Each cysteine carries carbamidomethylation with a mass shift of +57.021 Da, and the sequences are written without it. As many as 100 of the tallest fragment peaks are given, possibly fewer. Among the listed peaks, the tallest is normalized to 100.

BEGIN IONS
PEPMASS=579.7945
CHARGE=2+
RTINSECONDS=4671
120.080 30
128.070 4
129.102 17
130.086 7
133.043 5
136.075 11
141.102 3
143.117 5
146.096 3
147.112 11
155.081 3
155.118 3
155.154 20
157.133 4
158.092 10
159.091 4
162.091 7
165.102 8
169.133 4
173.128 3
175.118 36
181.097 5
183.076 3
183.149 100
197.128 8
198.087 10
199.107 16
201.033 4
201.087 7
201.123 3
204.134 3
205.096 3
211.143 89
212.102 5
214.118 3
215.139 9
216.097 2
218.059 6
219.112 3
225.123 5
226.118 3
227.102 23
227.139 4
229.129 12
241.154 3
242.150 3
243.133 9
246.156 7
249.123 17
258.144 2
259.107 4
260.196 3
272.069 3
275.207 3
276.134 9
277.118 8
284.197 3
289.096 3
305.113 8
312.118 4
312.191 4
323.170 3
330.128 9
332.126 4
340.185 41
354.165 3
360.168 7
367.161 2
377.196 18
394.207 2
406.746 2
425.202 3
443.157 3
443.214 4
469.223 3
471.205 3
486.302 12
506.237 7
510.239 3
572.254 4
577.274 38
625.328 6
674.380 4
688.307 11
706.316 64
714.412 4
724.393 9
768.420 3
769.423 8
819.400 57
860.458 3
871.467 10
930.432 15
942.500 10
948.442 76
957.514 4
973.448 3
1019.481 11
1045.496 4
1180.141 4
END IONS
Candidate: [+26.0157]-IAEIEAEMAR, probability 85%
PTMs: an acetaldehyde adduct on the N-terminus
Calculated mass: 1157.5751 Da
Precursor mass error: -0.5 ppm
Backbone bonds with an ion: 9 of 9
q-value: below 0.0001
Protein: Developmentally-regulated GTP-binding protein 1 (DRG1, Q9Y295)
Protein positions: 8-17
Protein's organism: Homo sapiens
Neutral mass: 1157.574 Da
Order not shown by the fragments: none
Ions assigned: 175.118 y1, 246.156 y2, 377.196 y3, 506.237 y4, 577.274 y5, 706.316 y6, 819.400 y7, 948.442 y8, 1019.481 y9, 510.239 y9++, 211.143 b2, 340.185 b3, 158.092 y1-NH3, 229.129 y2-NH3, 360.168 y3-NH3, 688.307 y6-H2O, 930.432 y8-H2O, 183.149 a2, 312.191 a3, 183.076 int(AE-H2O), 201.087 int(AE), 215.139 int(EI-CO), 225.123 int(EI-H2O), 243.133 int(EI), 312.118 int(EAE-H2O), 330.128 int(EAE), 332.126 int(AEM), 443.214 int(AEIE)

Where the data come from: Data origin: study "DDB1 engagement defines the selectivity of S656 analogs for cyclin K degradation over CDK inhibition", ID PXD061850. Organism: Homo sapiens. Protease used: trypsin. Measured on Q Exactive HF (HCD).